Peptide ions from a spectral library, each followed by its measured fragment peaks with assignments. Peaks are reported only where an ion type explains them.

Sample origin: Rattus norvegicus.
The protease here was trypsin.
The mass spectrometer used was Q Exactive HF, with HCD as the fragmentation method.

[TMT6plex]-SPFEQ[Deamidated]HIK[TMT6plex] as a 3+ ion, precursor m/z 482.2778
102.055  10 [imm. E] / 110.072  100 [imm. H] / 120.081  23 [imm. F] / 230.171  44 [tag ion] / 313.714  10 [y3++]
317.202  6 [b1] / 376.276  59 [y1] / 478.738  8 [b6++] / 489.361  37 [y2] / 561.320  8 [b3]
626.427  7 [y3] / 690.365  11 [b4] / 819.412  19 [b5]
Confidence in the match: 99%

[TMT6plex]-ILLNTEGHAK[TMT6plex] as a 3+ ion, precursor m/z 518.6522
102.056  16 [imm. E] / 110.072  100 [imm. H] / 230.170  66 [tag ion] / 292.691  17 [y3++] / 376.277  68 [y1]
447.314  67 [y2] / 456.340  14 [b2] / 569.426  14 [b3] / 641.396  16 [y4] / 683.462  16 [b4]
970.577  16 [b7]
Confidence in the match: 99%

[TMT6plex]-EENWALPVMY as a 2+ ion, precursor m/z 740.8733
102.056  13 [imm. E] / 104.053  34 [imm. M] / 136.076  15 [imm. Y] / 182.081  11 [y1] / 230.171  32 [tag ion]
313.122  38 [y2] / 328.169  17 [internal PVM] / 509.244  23 [y4] / 602.297  18 [b3] / 760.387  12 [a4]
788.377  37 [b4] / 859.417  100 [b5] / 972.500  85 [b6]
Confidence in the match: 99%

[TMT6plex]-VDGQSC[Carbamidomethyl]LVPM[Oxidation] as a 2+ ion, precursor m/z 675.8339
101.072  8 [imm. Q] / 166.053  16 [y1] / 199.108  15 [y2-CH4SO] / 230.170  43 [tag ion] / 263.106  100 [y2]
329.240  14 [b1] / 876.408  18 [b6] / 989.492  29 [b7] / 1088.567  19 [b8]
Confidence in the match: 98%